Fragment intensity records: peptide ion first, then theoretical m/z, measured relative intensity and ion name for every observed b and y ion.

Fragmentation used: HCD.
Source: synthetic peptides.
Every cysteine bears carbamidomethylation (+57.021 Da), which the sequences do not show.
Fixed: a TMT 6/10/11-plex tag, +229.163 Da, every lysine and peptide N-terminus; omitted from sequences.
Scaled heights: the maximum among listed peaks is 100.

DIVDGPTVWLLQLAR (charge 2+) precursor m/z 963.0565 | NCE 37
• 1253.74 — 100 y11,
• 672.38 — 87 b4,
• 345.20 — 75 b1,
• 458.28 — 43 b2,
• 557.35 — 25 b3,
• 1026.57 — 23 b8,
• 1368.76 — 23 y12,
• 175.12 — 18 y1,
• 1467.83 — 17 y13,
• 729.40 — 14 b5,
• 899.55 — 14 y7,
• 1196.71 — 13 y10,
• 1580.92 — 12 y14,
• 927.50 — 10 b7,
• 600.38 — 9 y5,
• 1212.65 — 9 b9,
• 713.47 — 6 y6,
• 1325.73 — 6 b10,
• 487.30 — 5 y4,
• 246.16 — 4 y2,
• 359.24 — 4 y3,
• 1438.81 — 3 b11,
• 826.45 — 2 b6,
• 1099.66 — 2 y9,
• 1566.87 — 1 b12

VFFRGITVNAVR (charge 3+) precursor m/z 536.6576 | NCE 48
• 175.12 — 100 y1,
• 329.24 — 54 b1,
• 476.31 — 40 b2,
• 632.37 — 18 b9²⁺,
• 459.27 — 17 y4,
• 659.38 — 17 y6,
• 525.82 — 15 b7²⁺,
• 829.49 — 15 y8,
• 558.34 — 12 y5,
• 623.38 — 11 b3,
• 345.22 — 8 y3,
• 575.35 — 8 b8²⁺,
• 274.19 — 7 y2,
• 390.24 — 7 b4²⁺,
• 475.29 — 7 b6²⁺,
• 418.75 — 4 b5²⁺,
• 772.47 — 3 y7,
• 173.12 — 2 y3²⁺,
• 566.83 — 2 y10²⁺,
• 1263.74 — 2 b9,
• 1050.63 — 1 b7

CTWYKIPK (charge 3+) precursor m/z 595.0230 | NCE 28
• 655.87 — 100 b6²⁺,
• 473.33 — 79 y2,
• 599.33 — 51 b5²⁺,
• 697.43 — 24 y7²⁺,
• 646.91 — 18 y6²⁺,
• 390.20 — 17 b1,
• 553.87 — 17 y5²⁺,
• 472.34 — 14 y4²⁺,
• 586.41 — 10 y3,
• 376.28 — 9 y1,
• 491.25 — 8 b2,
• 677.33 — 6 b3,
• 840.39 — 3 b4

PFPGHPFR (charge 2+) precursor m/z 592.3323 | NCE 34
• 175.12 — 100 y1,
• 710.37 — 58 y6,
• 474.29 — 56 b2,
• 628.37 — 56 b4,
• 765.42 — 48 b5,
• 419.24 — 40 y3,
• 383.22 — 21 b5²⁺,
• 857.44 — 18 y7,
• 556.30 — 9 y4,
• 327.22 — 7 b1,
• 613.32 — 5 y5,
• 571.34 — 4 b3,
• 322.19 — 3 y2,
• 505.28 — 3 b7²⁺,
• 862.48 — 3 b6,
• 355.69 — 2 y6²⁺,
• 431.74 — 2 b6²⁺

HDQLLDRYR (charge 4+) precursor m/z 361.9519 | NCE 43
• 184.12 — 100 b1²⁺,
• 247.65 — 98 y3²⁺,
• 175.12 — 93 y1,
• 367.23 — 73 b1,
• 338.18 — 60 y2,
• 361.70 — 55 y5²⁺,
• 482.26 — 42 b2,
• 305.16 — 27 y4²⁺,
• 362.20 — 22 b4²⁺,
• 241.63 — 20 b2²⁺,
• 305.66 — 19 b3²⁺,
• 418.24 — 13 y6²⁺,
• 610.31 — 8 b3,
• 418.75 — 6 b5²⁺,
• 494.28 — 4 y3,
• 539.79 — 1 y8²⁺,
• 722.39 — 1 y5

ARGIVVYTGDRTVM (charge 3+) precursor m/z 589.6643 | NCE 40
• 413.28 — 100 b6²⁺,
• 363.74 — 80 b5²⁺,
• 942.43 — 80 y8,
• 779.37 — 78 y7,
• 631.36 — 76 b10²⁺,
• 506.28 — 66 y4,
• 678.32 — 57 y6,
• 494.81 — 46 b7²⁺,
• 257.67 — 43 b3²⁺,
• 314.21 — 42 b4²⁺,
• 150.06 — 36 y1,
• 726.48 — 36 b5,
• 1041.50 — 36 y9,
• 229.16 — 28 b2²⁺,
• 825.55 — 28 b6,
• 573.85 — 24 b9²⁺,
• 301.21 — 23 b1,
• 545.33 — 23 b8²⁺,
• 627.41 — 22 b4,
• 249.13 — 12 y2,
• 988.61 — 11 b7,
• 514.33 — 7 b3

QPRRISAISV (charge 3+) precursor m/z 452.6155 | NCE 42
• 484.30 — 100 b6²⁺,
• 205.12 — 92 y2,
• 118.09 — 88 y1,
• 358.23 — 69 b1,
• 519.82 — 61 b7²⁺,
• 384.25 — 31 b4²⁺,
• 611.38 — 20 b3,
• 306.19 — 10 b3²⁺,
• 455.28 — 8 b2,
• 576.36 — 8 b8²⁺,
• 1038.64 — 6 b7

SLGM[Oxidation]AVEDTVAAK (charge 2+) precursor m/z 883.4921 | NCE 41
• 317.20 — 100 b1,
• 376.28 — 98 y1,
• 518.35 — 85 y3,
• 447.31 — 75 y2,
• 487.31 — 70 b3,
• 718.47 — 58 y5,
• 430.29 — 46 b2,
• 617.42 — 32 y4,
• 962.54 — 23 y7,
• 833.49 — 22 y6,
• 705.38 — 15 b5,
• 1132.64 — 15 y9,
• 634.34 — 14 b4,
• 1061.60 — 12 y8,
• 804.45 — 8 b6,
• 1048.52 — 6 b8,
• 933.49 — 2 b7,
• 1149.57 — 2 b9,
• 1319.67 — 2 b11

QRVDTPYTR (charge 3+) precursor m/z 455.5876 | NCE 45
• 364.72 — 100 b4²⁺,
• 175.12 — 88 y1,
• 536.28 — 42 y4,
• 257.67 — 39 b2²⁺,
• 358.23 — 32 b1,
• 439.23 — 25 y3,
• 637.33 — 21 y5,
• 415.24 — 16 b5²⁺,
• 276.17 — 15 y2,
• 728.43 — 7 b4,
• 752.36 — 7 y6,
• 307.20 — 5 b3²⁺,
• 268.64 — 4 y4²⁺,
• 514.33 — 4 b2,
• 545.30 — 3 b7²⁺,
• 613.40 — 3 b3,
• 851.43 — 3 y7,
• 463.77 — 2 b6²⁺,
• 829.47 — 2 b5

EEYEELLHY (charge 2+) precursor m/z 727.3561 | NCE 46
• 780.36 — 100 b4,
• 909.40 — 84 b5,
• 488.26 — 62 b2,
• 651.32 — 47 b3,
• 359.21 — 26 b1,
• 319.14 — 23 y2,
• 1022.49 — 7 b6